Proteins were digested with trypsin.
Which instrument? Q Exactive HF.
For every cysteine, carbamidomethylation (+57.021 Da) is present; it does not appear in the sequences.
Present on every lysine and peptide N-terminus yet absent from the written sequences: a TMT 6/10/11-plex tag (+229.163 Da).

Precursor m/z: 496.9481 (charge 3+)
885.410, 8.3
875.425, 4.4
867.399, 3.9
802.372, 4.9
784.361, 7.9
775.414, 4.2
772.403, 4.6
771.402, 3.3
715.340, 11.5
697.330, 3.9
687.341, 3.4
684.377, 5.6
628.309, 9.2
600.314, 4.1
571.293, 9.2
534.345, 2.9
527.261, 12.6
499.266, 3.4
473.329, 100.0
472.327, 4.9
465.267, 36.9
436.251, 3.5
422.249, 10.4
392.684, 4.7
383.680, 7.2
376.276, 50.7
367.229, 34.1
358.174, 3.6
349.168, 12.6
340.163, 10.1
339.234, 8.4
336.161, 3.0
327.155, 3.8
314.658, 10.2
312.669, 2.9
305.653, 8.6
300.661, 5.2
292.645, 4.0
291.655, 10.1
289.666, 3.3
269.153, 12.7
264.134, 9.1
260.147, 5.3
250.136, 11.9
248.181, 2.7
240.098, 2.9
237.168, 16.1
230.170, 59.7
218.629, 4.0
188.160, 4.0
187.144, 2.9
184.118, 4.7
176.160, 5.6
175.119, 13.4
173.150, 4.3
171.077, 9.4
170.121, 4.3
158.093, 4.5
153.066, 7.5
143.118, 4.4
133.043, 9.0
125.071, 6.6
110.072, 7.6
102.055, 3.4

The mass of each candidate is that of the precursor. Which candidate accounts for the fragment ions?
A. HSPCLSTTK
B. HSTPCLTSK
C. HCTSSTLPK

C; HCTSSTLPK. Match counts for b and y ions: 3 for A, 3 for B and 12 for C.

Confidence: very high
Peaks accounted for: 376.276 = y1; 473.329 = y2; 237.168 = y2++; 367.229 = b1; 184.118 = b1++; 527.261 = b2; 264.134 = b2++; 628.309 = b3; 314.658 = b3++; 715.340 = b4; 358.174 = b4++; 802.372 = b5; 305.653 = b3-H2O++; 697.330 = b4-H2O; 349.168 = b4-H2O++; 784.361 = b5-H2O; 392.684 = b5-H2O++; 885.410 = b6-H2O; 339.234 = a1; 499.266 = a2; 600.314 = a3; 687.341 = a4; 110.072 = Imm-H; 133.043 = Imm-C(cam); 230.170 = intact tag